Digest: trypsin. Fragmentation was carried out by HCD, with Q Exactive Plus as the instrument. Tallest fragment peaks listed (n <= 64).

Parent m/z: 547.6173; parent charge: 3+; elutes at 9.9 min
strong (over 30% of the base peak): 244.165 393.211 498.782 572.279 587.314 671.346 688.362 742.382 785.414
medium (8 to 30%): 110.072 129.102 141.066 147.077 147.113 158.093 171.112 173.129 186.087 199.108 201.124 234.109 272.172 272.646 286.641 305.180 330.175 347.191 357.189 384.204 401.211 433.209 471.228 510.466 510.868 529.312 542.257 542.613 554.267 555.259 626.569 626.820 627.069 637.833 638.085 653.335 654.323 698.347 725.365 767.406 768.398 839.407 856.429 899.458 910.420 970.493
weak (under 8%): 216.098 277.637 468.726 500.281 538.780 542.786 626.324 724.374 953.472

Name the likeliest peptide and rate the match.
1. K[GG]NNTVANPTSQQPK, confident

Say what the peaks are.
147.113 -> y1, 244.165 -> y2, 500.281 -> y4, 587.314 -> y5, 688.362 -> y6, 785.414 -> y7, 393.211 -> y7++, 899.458 -> y8, 970.493 -> y9, 357.189 -> b2, 471.228 -> b3, 572.279 -> b4, 286.641 -> b4++, 671.346 -> b5, 742.382 -> b6, 856.429 -> b7, 953.472 -> b8, 129.102 -> y1-H2O, 767.406 -> y7-H2O, 384.204 -> y7-H2O++, 554.267 -> b4-H2O, 277.637 -> b4-H2O++, 653.335 -> b5-H2O, 654.323 -> b5-NH3, 724.374 -> b6-H2O, 839.407 -> b7-NH3, 468.726 -> b8-NH3++, 158.093 -> int(AN-CO), 171.112 -> int(VA), 173.129 -> int(TV-CO), 186.087 -> int(AN), 199.108 -> int(PT), 201.124 -> int(TV), 216.098 -> int(NT), 542.257 -> int(PTSQQ)

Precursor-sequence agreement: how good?
Since the calculated m/z is 547.6165, the error works out to +1.4 ppm.